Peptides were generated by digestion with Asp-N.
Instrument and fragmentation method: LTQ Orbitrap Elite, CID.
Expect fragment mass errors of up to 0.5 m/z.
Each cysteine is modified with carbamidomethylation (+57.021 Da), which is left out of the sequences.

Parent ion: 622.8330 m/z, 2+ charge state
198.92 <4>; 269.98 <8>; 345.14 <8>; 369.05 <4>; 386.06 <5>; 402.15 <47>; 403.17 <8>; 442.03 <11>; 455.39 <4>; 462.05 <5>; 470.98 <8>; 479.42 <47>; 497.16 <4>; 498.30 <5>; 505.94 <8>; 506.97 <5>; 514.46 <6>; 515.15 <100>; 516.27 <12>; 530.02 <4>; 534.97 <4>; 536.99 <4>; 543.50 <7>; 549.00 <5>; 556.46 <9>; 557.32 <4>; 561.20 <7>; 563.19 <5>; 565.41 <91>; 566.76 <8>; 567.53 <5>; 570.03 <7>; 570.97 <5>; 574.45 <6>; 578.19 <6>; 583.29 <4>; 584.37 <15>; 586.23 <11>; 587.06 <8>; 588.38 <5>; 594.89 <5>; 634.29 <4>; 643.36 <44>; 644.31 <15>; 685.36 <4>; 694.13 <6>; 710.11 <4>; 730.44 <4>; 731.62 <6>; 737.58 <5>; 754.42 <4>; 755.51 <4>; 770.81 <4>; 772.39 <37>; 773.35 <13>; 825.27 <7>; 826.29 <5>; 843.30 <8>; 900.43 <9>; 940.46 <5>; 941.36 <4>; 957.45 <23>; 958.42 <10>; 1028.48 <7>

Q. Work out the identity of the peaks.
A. 198.92 (b2-H2O), 269.98 (b3-H2O), 402.15 (y4), 403.17 (y4 isotope), 479.42 (y9(2+) or b10(2+)), 497.16 (y5-H2O), 498.30 (y5-NH3), 505.94 (y10-H2O(2+)), 515.15 (y5), 516.27 (y5 isotope), 556.46 (y11-H2O(2+)), 565.41 (y11(2+)), 643.36 (y6), 644.31 (y6 isotope), 754.42 (y7-H2O), 772.39 (y7), 773.35 (y7 isotope), 825.27 (b8-H2O), 843.30 (b8), 900.43 (y8), 957.45 (y9), 958.42 (y9 isotope), 1028.48 (y10)

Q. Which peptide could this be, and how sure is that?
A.
#1 DTAGQEKLGGLR (99%)

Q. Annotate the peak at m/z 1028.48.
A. The ion at m/z 1028.48 is y10, corresponding to the last 10 residues (AGQEKLGGLR), charge 1+.

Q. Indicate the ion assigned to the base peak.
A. What appears at m/z 515.15 is y5, namely the last 5 residues (LGGLR), charge 1+.

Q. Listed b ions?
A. b8.

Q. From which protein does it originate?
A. GTP-binding nuclear protein spi1 (spi1, P28748), residues 64 to 75.